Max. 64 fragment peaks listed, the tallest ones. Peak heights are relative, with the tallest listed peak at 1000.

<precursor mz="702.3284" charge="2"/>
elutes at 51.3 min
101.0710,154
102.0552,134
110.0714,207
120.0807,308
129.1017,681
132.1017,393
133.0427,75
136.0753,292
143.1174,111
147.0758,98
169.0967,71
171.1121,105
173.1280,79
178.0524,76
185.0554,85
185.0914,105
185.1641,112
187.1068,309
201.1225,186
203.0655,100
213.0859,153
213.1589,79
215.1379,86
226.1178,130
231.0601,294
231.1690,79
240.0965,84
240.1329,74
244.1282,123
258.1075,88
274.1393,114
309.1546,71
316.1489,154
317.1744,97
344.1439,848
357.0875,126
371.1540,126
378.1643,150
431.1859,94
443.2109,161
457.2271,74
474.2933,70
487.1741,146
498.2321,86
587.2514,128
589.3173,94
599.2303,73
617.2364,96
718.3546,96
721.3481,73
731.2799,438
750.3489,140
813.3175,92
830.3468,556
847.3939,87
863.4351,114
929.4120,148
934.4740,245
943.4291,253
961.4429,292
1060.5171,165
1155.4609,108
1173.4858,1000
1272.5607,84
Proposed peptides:
- DDIVNEEDKDVL | 99%
Mods: none
Formula: C58H94N14O26
Calculated monoisotopic mass: 1402.6464 Da
Error: -2.9 ppm
Matched intensity: 40%
From protein: Protein disulfide-isomerase A3 (Pdia3, P27773)
Position in protein: 387-398
Residues whose order the peaks leave open: K9-D10
Fragment ions: 102.06 -> immonium E, 132.10 -> y1, 203.07 -> a2, 213.16 -> y2-H2O, 231.06 -> b2, 231.17 -> y2, 316.15 -> a3, 344.14 -> b3, 443.21 -> b4, 474.29 -> y4, 587.25 -> b10^2, 589.32 -> y5, 718.35 -> y6, 847.39 -> y7, 943.43 -> y8-H2O, 961.44 -> y8, 1060.52 -> y9, 1155.46 -> b10-H2O, 1173.49 -> b10, 1272.56 -> b11

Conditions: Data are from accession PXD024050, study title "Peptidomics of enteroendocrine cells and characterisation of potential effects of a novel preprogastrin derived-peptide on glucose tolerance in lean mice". Sample source (organism): Mus musculus. Take into account that no protease digestion was applied to these peptides. Data were collected on Q Exactive.